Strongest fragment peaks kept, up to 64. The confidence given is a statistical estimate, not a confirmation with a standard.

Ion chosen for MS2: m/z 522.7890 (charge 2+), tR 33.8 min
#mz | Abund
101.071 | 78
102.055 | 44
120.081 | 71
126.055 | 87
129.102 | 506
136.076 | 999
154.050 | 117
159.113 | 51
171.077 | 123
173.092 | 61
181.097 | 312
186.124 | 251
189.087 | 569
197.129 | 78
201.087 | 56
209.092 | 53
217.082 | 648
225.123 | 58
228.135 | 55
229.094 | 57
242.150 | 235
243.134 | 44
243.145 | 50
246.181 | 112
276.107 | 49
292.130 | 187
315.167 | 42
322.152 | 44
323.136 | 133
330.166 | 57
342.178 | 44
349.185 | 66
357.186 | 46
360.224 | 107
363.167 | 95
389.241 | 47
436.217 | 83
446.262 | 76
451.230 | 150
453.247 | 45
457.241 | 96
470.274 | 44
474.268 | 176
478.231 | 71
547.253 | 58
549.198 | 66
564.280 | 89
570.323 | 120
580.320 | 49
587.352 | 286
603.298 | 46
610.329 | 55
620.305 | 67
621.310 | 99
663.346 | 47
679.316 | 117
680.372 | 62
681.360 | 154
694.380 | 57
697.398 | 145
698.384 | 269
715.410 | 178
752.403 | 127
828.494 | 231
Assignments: {"y2": 246.181, "y3": 360.224, "y4": 474.268, "y5": 587.352, "y6": 715.410, "y7": 828.494, "b2": 217.082, "b3": 330.166, "y4-17": 457.241, "y5-17": 570.323, "y6-17": 698.384, "a2": 189.087, "int LNN": 342.178, "int NNK": 357.186, "int LNNK": 470.274, "Imm-Q": 101.071, "Imm-E": 102.055}
Matches:
* SEIQLNNKV, almost certain
Modified residues: none; Molecular formula: C44H77N13O16; Calculated monoisotopic mass: 1043.5611 Da; Share of listed intensity explained: 36%; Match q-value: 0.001; Species: Homo sapiens; Order not shown by the fragments: S1-E2, K8-V9

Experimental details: Biological source: Homo sapiens. Take into account that no protease digestion was applied to these peptides. Instrument of acquisition: Orbitrap Fusion.